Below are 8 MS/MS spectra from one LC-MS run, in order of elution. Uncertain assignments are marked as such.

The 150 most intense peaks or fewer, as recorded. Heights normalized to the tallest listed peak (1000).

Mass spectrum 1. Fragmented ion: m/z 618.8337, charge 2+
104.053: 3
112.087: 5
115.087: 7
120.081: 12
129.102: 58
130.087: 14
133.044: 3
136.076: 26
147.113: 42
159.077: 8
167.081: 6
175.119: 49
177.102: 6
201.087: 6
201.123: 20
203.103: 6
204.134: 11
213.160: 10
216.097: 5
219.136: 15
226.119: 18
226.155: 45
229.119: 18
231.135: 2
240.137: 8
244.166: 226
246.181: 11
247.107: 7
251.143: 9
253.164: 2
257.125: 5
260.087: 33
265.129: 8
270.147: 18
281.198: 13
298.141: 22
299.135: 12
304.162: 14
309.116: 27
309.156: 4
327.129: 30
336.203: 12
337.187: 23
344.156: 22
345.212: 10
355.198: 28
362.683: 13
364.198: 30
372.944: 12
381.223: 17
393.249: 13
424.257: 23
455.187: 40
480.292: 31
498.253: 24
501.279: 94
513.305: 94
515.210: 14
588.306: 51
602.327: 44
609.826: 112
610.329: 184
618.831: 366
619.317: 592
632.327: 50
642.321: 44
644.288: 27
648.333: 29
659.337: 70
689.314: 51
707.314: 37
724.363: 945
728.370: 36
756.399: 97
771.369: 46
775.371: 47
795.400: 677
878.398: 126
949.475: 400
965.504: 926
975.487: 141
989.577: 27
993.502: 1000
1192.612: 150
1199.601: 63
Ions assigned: Imm-R-NH3 112.087, y1-H2O 129.102, y1-NH3 130.087, y1 147.113, VE-CO internal 201.123, y2-H2O 226.155, VE internal 229.119, y2 244.166, b2-NH3 265.129, APT internal 270.147, y3 345.212, b6++ 362.683, b3-NH3 364.198, b3 381.223, y4-H2O 424.257, b4 480.292, y5 513.305, precursor-H2O++ 609.826, precursor++ 618.831, b6 724.363, b7 795.400, a9 965.504, b9-H2O 975.487, b9 993.502
Putative peptide: (fo)-RPVVEDAPTPK, probability 0.60
Precursor neutral mass: 1235.653 Da

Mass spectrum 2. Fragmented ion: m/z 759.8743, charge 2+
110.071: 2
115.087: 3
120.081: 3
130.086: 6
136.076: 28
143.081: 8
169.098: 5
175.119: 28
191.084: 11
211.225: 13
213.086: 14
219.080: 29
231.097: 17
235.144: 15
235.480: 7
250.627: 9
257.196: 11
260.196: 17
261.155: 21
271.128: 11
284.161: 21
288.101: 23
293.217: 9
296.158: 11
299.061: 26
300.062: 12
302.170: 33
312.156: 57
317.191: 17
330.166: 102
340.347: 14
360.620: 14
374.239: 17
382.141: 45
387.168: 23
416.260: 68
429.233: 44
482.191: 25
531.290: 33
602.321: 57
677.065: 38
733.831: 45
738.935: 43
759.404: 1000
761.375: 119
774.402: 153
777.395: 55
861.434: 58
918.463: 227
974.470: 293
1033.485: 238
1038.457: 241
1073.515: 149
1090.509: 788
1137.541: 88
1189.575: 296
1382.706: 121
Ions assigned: AA-CO internal 115.087, AA internal 143.081, y1 175.119, b2-H2O 213.086, b2 231.097, a3 302.170, b3-H2O 312.156, y3 317.191, b3 330.166, y4 416.260, b4 429.233, y5 531.290, y6 602.321, y8 774.402, y9 861.434, y10 918.463, y11 1033.485, y12 1090.509, y13 1189.575
Putative peptide: (fo)-TTVVGDGSTAADVAAR, probability 0.85
Elemental formula: C61H103N19O26 | Precursor error: +1.2 ppm | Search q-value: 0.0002 | Precursor neutral mass: 1517.734 Da | Order not shown by the fragments: T1-T2, T9-A10

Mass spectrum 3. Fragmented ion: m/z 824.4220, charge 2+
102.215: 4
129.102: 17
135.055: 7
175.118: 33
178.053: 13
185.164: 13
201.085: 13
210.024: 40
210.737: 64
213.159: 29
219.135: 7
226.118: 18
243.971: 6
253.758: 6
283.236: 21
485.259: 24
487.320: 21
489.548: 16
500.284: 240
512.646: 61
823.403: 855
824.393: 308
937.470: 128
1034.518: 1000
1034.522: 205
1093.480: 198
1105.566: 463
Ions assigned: y1 175.118, a2 185.164, EA internal 201.085, b2 213.159, PQ internal 226.118, y4 500.284, y8 937.470, y9 1034.522, y10 1105.566
Putative peptide: VLEAEAPPQPDPIDR picked at isotope +1, probability 0.90
Elemental formula: C72H115N19O25 | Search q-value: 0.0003 | Source protein: Uncharacterized protein (CHLRE_16g676550v5, A0A2K3CVC7) | Protein positions: 256-270 | Precursor neutral mass: 1646.829 Da (M+1 peak) | Order not shown by the fragments: V1-L2, E3-E5, P8-D11, P12-D14

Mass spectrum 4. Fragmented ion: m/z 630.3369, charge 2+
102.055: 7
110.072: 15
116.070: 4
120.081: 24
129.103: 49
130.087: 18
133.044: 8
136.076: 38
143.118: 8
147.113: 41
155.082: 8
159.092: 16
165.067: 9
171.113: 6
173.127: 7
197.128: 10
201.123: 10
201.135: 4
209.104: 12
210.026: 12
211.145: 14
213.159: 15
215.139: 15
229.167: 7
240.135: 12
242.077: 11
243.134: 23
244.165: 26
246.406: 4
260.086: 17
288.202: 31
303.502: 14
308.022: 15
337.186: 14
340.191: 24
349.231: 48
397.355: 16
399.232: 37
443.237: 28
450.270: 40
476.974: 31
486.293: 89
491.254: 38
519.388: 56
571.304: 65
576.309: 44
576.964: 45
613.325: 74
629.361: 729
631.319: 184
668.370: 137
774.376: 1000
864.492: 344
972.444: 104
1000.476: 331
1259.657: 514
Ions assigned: a1 102.055, y1-H2O 129.103, y1-NH3 130.087, Imm-Y 136.076, y1 147.113, a2 215.139, b2 243.134, b3 399.232, y4 486.293, b6 774.376, b8 1000.476, precursor 1259.657
Putative peptide: (fo)-TIRYPDPEIK, probability 0.75; alternatively T(fo)IRYPDPEIK, probability 0.05
Precursor neutral mass: 1258.659 Da

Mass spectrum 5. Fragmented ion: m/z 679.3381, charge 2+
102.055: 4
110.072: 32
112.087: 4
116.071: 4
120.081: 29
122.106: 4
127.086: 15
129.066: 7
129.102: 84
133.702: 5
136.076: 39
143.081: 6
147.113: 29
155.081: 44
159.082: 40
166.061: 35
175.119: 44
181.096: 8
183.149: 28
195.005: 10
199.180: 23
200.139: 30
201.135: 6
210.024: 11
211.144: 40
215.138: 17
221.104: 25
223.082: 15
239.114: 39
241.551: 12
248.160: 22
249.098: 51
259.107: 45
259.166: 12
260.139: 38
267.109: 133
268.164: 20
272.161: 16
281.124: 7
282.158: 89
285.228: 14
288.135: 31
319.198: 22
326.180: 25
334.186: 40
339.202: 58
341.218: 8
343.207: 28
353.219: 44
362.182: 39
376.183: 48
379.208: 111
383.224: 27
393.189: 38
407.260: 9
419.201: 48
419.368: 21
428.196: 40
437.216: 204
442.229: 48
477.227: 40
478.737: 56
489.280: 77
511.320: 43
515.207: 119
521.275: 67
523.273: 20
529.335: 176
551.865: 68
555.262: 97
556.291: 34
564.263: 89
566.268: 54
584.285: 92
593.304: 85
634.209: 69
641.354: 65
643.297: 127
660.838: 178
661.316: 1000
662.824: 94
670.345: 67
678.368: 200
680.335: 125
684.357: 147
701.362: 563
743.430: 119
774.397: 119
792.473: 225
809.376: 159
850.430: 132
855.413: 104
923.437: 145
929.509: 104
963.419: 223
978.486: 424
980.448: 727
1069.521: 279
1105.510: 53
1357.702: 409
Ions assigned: Imm-H 110.072, Imm-F 120.081, y1-H2O 129.102, y1 147.113, b1 166.061, a2 239.114, b2-H2O 249.098, b2 267.109, TLG internal 272.161, b3-H2O 362.182, y3 376.183, b4-H2O 419.201, b4 437.216, y4 477.227, PSTND internal 515.207, a5 556.291, y5 564.263, b5-H2O 566.268, b5 584.285, y6 661.316, y7 774.397, y9 978.486
Putative peptide: (fo)-HTLGFLPSTNDK, probability 0.90
Elemental formula: C60H92N16O20 | Precursor error: -4.2 ppm | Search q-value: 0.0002 | Source protein: Succinate dehydrogenase [ubiquinone] flavoprotein subunit, mitochondrial (CHLRE_14g619133v5, A8HP06) | Protein positions: 597-608 | Precursor neutral mass: 1356.662 Da | Order not shown by the fragments: N10-D11

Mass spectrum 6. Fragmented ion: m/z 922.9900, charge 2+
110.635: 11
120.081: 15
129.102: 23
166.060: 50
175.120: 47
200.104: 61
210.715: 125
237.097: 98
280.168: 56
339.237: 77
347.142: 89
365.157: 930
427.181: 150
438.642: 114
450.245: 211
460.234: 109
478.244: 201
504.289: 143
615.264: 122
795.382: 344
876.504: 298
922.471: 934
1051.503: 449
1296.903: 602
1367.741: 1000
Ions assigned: y1-H2O 129.102, b1 166.060, AAG internal 200.104, b2 237.097, b4-H2O 347.142, b4 365.157, PAEE internal 427.181, a5 450.245, b5-H2O 460.234, b5 478.244, y13 1367.741
Putative peptide: (fo)-HAAGIPAEEPVTVVELGK, probability 0.40
Precursor neutral mass: 1843.965 Da

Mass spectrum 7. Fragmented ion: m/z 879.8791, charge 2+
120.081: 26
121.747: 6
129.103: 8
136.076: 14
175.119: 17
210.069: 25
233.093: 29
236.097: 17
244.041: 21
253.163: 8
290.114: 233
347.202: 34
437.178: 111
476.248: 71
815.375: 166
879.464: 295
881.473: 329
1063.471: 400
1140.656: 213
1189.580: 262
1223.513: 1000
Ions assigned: Imm-F 120.081, y1 175.119, b2 233.093, b3 290.114, y3 347.202, b4 437.178, y4 476.248, y7 815.375, y9 1063.471, y10 1223.513
Putative peptide: (fo)-GFGFVC(cam)FTSHDEATR, probability 0.85
Elemental formula: C77H107N21O25S | Precursor error: -1.8 ppm | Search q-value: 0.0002 | Precursor neutral mass: 1757.744 Da | Order not shown by the fragments: G1-F2, F7-T8, S9-D11, A13-T14

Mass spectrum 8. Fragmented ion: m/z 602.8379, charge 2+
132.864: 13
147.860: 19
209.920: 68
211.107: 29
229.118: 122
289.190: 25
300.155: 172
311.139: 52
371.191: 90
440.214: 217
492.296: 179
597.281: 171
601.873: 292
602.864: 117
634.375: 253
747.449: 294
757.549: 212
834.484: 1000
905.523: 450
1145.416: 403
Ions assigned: b2-H2O 211.107, b2 229.118, b3 300.155, b4 371.191, b5-H2O 440.214, y4 492.296, y6 634.375, y7 747.449, y8 834.484, y9 905.523
Putative peptide: (fo)-TVAASLAAGLFR, probability 0.90
Elemental formula: C54H89N15O16 | Precursor error: +0.1 ppm | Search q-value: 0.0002 | Source protein: Uncharacterized protein (CHLRE_11g467535v5, A8JF47) | Protein positions: 216-227 | Precursor neutral mass: 1203.661 Da | Order not shown by the fragments: T1-V2, G9-R12

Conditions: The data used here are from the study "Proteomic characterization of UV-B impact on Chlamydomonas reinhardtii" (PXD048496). Biological source: Chlamydomonas reinhardtii. Experimental condition: material: cells, membrane-enriched pellet; treatment: UV-B; time: 16 h; medium: High Salt Medium. Enzyme used for proteolysis: trypsin. MS instrument: Q Exactive HF.